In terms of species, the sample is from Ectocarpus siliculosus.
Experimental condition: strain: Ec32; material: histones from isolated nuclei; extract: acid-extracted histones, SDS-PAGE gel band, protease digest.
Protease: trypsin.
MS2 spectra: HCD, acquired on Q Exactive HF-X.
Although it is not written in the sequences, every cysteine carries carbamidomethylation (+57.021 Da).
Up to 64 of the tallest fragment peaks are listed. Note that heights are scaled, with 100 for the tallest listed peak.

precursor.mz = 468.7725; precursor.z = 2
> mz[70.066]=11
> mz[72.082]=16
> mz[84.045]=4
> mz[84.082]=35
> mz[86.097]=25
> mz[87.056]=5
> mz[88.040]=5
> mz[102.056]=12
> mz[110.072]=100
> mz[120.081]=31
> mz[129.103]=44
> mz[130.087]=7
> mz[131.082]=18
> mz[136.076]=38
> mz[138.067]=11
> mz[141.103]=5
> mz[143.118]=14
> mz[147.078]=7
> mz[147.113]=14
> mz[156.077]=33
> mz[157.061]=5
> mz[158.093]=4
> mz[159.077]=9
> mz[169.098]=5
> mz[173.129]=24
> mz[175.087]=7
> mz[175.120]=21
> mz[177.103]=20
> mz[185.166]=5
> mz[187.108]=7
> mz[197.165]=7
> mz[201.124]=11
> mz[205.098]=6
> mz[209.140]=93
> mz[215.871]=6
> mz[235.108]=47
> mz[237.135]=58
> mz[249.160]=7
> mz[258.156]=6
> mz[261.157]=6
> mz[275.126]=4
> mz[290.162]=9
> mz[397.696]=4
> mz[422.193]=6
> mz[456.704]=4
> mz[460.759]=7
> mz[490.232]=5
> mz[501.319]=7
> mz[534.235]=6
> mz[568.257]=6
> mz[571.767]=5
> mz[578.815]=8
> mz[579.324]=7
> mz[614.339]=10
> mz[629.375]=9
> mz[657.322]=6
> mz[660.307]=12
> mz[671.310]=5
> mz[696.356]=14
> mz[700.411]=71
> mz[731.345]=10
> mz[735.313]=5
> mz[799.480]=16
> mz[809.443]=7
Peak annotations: 72.08: immonium V; 84.05: immonium Q-NH3; 86.10: immonium L/I; 110.07: immonium H; 158.09: y1-NH3+; 175.12: y1+; 209.14: a2+; 237.14: b2+; 290.16: b3-H2O+; 501.32: y5+; 629.38: y6+; 700.41: y7+; 799.48: y8+
Proposed sequence: HVAQLAAAR
Conf.: 0.99
Elemental formula: C40H69N15O11; Calculated monoisotopic mass: 935.5301 Da; Mass error: +0.4 ppm; Intensity explained: 42%; Cleavages seen: 5 of 8; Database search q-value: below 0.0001; Protein match: AMP-dependent synthetase/ligase domain-containing protein (Esi_0048_0008, D7G2J8); Residues: 123-131; Order taken from the database: L5-A8